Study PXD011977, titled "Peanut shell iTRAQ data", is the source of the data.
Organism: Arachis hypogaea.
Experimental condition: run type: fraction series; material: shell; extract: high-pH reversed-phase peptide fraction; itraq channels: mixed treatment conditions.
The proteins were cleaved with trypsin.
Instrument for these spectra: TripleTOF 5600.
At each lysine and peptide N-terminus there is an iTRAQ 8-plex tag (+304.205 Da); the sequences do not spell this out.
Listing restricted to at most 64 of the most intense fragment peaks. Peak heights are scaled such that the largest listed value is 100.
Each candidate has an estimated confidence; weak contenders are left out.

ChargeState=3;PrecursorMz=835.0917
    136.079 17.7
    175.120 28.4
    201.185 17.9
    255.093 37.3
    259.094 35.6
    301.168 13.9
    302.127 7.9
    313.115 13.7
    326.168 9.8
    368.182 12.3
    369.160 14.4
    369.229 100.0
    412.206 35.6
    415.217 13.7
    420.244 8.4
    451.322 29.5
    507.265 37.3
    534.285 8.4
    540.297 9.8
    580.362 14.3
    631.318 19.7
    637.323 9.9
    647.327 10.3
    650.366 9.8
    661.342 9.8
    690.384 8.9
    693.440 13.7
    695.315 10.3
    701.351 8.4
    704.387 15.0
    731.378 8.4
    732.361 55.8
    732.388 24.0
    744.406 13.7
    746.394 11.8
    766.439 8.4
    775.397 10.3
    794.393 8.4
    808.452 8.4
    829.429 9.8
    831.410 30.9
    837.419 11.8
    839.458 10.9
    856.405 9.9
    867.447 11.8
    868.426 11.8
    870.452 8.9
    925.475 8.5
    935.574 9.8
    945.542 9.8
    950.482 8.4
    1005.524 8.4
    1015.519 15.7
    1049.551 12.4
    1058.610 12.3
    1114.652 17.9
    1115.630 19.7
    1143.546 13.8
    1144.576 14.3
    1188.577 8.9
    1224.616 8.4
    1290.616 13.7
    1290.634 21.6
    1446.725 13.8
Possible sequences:
  DSPGAPWQFVGLLSLFDPPR [almost certain]
Error: -27.2 ppm | Intensity explained: 30% | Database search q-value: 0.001 | Order taken from the database: P3-G4, Q8-F9, V10-G11, L12-S14, F16-D17
Identified fragments:
    136.079 17.7 <?>
    175.120 28.4 <y(1)>
    201.185 17.9 <?>
    255.093 37.3 <?>
    259.094 35.6 <?>
    301.168 13.9 <?>
    302.127 7.9 <?>
    313.115 13.7 <?>
    326.168 9.8 <?>
    368.182 12.3 <?>
    369.160 14.4 <?>
    369.229 100.0 <y(3)>
    412.206 35.6 <?>
    415.217 13.7 <?>
    420.244 8.4 <b(1)>
    451.322 29.5 <?>
    507.265 37.3 <b(2)>
    534.285 8.4 <?>
    540.297 9.8 <?>
    580.362 14.3 <?>
    631.318 19.7 <y(5)>
    637.323 9.9 <?>
    647.327 10.3 <?>
    650.366 9.8 <?>
    661.342 9.8 <b(4)>
    690.384 8.9 <?>
    693.440 13.7 <?>
    695.315 10.3 <?>
    701.351 8.4 <?>
    704.387 15.0 <a(5)>
    731.378 8.4 <?>
    732.361 55.8 <?>
    732.388 24.0 <b(5)>
    744.406 13.7 <y(6)>
    746.394 11.8 <?>
    766.439 8.4 <?>
    775.397 10.3 <?>
    794.393 8.4 <?>
    808.452 8.4 <?>
    829.429 9.8 <b(6)>
    831.410 30.9 <?>
    837.419 11.8 <?>
    839.458 10.9 <?>
    856.405 9.9 <?>
    867.447 11.8 <?>
    868.426 11.8 <?>
    870.452 8.9 <?>
    925.475 8.5 <?>
    935.574 9.8 <?>
    945.542 9.8 <?>
    950.482 8.4 <?>
    1005.524 8.4 <?>
    1015.519 15.7 <b(7)>
    1049.551 12.4 <?>
    1058.610 12.3 <?>
    1114.652 17.9 <?>
    1115.630 19.7 <?>
    1143.546 13.8 <?>
    1144.576 14.3 <?>
    1188.577 8.9 <?>
    1224.616 8.4 <?>
    1290.616 13.7 <?>
    1290.634 21.6 <b(9)>
    1446.725 13.8 <b(11)>